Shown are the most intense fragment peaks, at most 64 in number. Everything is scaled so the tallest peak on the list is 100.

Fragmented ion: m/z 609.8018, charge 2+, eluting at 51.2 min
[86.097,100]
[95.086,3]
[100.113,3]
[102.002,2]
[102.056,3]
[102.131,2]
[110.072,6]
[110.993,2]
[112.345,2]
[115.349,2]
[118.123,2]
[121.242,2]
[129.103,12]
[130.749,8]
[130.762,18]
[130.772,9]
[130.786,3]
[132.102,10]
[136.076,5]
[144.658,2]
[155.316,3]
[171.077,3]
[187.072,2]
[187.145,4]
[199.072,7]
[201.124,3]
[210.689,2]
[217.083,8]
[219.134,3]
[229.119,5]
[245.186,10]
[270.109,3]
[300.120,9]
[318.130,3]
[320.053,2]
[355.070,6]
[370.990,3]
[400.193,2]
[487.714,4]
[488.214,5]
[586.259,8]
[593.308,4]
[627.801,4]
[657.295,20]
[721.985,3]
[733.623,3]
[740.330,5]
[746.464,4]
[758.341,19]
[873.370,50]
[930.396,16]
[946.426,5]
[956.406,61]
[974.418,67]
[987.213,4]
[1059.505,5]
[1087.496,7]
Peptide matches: {"RENGEATDTIL": "99%"}
Calculated mass: 1217.5888 Da
Precursor error: +0.2 ppm
Bonds covered: 7 of 10
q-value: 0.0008
Protein's organism: Homo sapiens
Precursor neutral mass: 1217.589 Da
Order not shown by the fragments: R1-N3, G4-E5
What each peak is:
132.102,y1 +L
245.186,y2 +I
400.193,b3 +REN
586.259,b5 +GE
657.295,b6 +A
758.341,b7 +T
873.370,b8 +D
974.418,b9 +T
487.714,b9^2+
1087.496,b10 +I
740.330,b7-H2O
956.406,b9-H2O
946.426,a9
1059.505,a10
187.072,int(GE)
199.072,int(TD-H2O)
217.083,int(TD)
300.120,int(TDT-H2O)
318.130,int(TDT)
86.097,imm L/I
102.056,imm E

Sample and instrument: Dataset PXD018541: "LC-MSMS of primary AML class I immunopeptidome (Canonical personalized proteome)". Origin (species): Homo sapiens. Conditions of this sample: material: leukemic blasts; clinical group: acute myeloid leukemia; extract: MHC class I peptides. Protease treatment was omitted before the peptides were measured. Run on Q Exactive HF.